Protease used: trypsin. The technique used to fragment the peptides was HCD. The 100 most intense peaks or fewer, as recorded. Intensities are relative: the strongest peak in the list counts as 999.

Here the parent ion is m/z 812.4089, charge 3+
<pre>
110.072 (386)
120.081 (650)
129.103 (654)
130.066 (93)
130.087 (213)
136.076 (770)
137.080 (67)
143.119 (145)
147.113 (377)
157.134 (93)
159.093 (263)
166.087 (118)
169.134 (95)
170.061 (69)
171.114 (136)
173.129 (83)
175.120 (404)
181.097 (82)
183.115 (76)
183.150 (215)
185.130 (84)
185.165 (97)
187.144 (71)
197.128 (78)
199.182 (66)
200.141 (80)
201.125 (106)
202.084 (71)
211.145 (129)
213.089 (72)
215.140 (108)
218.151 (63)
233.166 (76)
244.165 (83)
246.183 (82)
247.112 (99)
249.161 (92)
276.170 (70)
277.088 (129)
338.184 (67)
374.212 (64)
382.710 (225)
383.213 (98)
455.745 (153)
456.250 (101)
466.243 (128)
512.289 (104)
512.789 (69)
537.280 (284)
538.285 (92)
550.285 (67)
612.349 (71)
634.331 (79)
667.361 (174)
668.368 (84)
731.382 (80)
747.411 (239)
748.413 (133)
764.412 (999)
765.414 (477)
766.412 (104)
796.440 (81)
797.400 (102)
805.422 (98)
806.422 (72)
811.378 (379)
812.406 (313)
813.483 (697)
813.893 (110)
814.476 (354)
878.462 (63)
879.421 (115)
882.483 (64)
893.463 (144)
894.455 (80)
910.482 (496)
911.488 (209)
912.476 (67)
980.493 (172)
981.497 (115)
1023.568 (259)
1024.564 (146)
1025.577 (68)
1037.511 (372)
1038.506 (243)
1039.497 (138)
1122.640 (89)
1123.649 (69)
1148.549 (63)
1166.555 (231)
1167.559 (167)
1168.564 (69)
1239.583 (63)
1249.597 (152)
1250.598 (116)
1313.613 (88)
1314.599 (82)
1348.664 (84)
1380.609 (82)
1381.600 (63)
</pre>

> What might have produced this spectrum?
LSHQAPIYIVM(ox)EGSEPPFFTR
Chance of being right: 0.99

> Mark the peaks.
H immonium 110.072
F immonium 120.081
Y immonium 136.076
Y immonium isotope 137.080
a2 173.129
y1 175.120
b2-H2O 183.115
int. PI-CO 183.150
b2 201.125
int. PI 211.145
int. VM(ox) 247.112
y2 276.170
int. M(ox)E 277.088
b3 338.184
b7 2+ 374.212
y6 2+ 382.710
y6 2+ isotope 383.213
b8 2+ 455.745
b8 2+ isotope 456.250
b4 466.243
b9 2+ 512.289
b9 2+ isotope 512.789
b5 537.280
b5 isotope 538.285
b6 634.331
y5 667.361
y5 isotope 668.368
b7 747.411
b7 isotope 748.413
y6 764.412
y6 isotope 765.414
y6 2nd isotope 766.412
precursor 3+ 812.406
a8 882.483
y7 893.463
b8 910.482
b8 isotope 911.488
y8 980.493
y8 isotope 981.497
b9 1023.568
b9 isotope 1024.564
y9 1037.511
y9 isotope 1038.506
b10 1122.640
b10 isotope 1123.649
y10-H2O 1148.549
y10 1166.555
y10 isotope 1167.559
y10 2nd isotope 1168.564
y11-CH4SO 1249.597
y11-CH4SO isotope 1250.598
y12-CH4SO 1348.664

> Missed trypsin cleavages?
There are none.